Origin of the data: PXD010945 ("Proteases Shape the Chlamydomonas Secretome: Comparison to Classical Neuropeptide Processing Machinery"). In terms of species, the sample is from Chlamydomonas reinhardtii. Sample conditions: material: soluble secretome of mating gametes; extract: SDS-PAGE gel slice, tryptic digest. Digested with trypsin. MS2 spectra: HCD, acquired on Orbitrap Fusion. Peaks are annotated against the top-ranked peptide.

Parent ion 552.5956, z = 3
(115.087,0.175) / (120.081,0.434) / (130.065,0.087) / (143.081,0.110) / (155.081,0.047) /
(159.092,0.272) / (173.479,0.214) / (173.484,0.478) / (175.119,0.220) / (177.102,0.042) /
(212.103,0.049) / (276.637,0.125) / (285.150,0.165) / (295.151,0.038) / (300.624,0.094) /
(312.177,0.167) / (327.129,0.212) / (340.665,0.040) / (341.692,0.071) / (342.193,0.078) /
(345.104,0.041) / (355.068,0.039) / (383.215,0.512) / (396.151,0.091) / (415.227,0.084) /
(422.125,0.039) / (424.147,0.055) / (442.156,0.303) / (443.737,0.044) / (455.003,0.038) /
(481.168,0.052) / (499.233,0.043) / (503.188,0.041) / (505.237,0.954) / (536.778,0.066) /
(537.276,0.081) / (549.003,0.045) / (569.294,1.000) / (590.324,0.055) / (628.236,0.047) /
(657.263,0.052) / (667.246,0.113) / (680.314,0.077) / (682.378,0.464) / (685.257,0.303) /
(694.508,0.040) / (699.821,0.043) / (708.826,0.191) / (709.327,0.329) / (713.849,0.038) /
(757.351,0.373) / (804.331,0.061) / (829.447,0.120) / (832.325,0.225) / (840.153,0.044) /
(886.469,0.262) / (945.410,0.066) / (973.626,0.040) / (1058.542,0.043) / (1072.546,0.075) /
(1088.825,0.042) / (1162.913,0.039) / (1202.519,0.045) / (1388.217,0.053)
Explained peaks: 175.12 = y1 +R; 312.18 = y2 +H; 383.22 = y3 +A; 569.29 = y4 +W; 285.15 = y4²⁺; 682.38 = y5 +L; 341.69 = y5²⁺; 829.45 = y6 +F; 415.23 = y6²⁺; 886.47 = y7 +G; 443.74 = y7²⁺; 1072.55 = y8 +W; 536.78 = y8²⁺; 680.31 = y11²⁺ +GDD; 708.83 = y12²⁺ +G; 757.35 = y13²⁺ +P; 505.24 = y13³⁺; 143.08 = b2 +AA; 295.15 = y2-NH3; 276.64 = y4-NH3²⁺; 699.82 = y12-H2O²⁺; 115.09 = a2; 155.08 = internal PG; 212.10 = internal PGG; 327.13 = internal PGGD; 345.10 = internal GGDD; 442.16 = internal PGGDD; 628.24 = internal PGGDDW; 120.08 = Imm-F; 159.09 = Imm-W; 537.28 = y8²⁺ 13C; 709.33 = y12²⁺ 13C
Plausible peptides:
1. AAPGGDDWGFLWAHR: 99%
Error: +0.5 ppm | Share of listed intensity explained: 72% | Bond coverage: 11 of 14 | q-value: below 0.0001 | Source protein: Thioredoxin domain-containing protein (CHLRE_02g093750v5, A0A2K3E1G0) | Stretches of unproven order: G5-D7